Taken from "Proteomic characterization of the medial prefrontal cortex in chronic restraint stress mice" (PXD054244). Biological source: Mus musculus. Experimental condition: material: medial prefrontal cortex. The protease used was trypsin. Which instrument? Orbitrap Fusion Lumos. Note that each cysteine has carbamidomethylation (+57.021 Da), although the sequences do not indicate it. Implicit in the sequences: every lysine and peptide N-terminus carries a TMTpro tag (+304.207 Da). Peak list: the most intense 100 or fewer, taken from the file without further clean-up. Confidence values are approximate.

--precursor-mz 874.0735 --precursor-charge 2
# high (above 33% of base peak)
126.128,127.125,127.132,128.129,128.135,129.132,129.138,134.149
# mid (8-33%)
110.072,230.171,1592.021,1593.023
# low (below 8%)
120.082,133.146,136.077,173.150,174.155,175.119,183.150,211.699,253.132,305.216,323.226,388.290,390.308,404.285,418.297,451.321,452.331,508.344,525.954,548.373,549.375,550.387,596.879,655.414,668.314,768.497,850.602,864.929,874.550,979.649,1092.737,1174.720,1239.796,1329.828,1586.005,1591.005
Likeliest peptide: LKELFGK
How sure: 90%
Alternative assignments: IKELFGK (5%)
Mass alone cannot separate the I and L versions.
PTMs: only the fixed ones | Elemental formula: C64[13C]21H142N12[15N]6O19 | Backbone bonds with an ion: 6 of 6 | Precursor neutral mass: 1746.132 Da | Order taken from the database: none
Identified fragments, assuming the first: 127.132 is tag reporter; 134.149 is tag reporter; 129.132 is tag reporter; 127.125 is tag reporter; 128.135 is tag reporter; 128.129 is tag reporter; 129.138 is tag reporter; 126.128 is tag reporter; 305.216 is tag ion; 979.649 is b3; 418.297 is b1; 1092.737 is b4; 451.321 is y1; 508.344 is y2; 120.082 is immonium F; 655.414 is y3; 850.602 is b2; 133.146 is tag reporter; 1239.796 is b5; 390.308 is a1; 1329.828 is y6; 768.497 is y4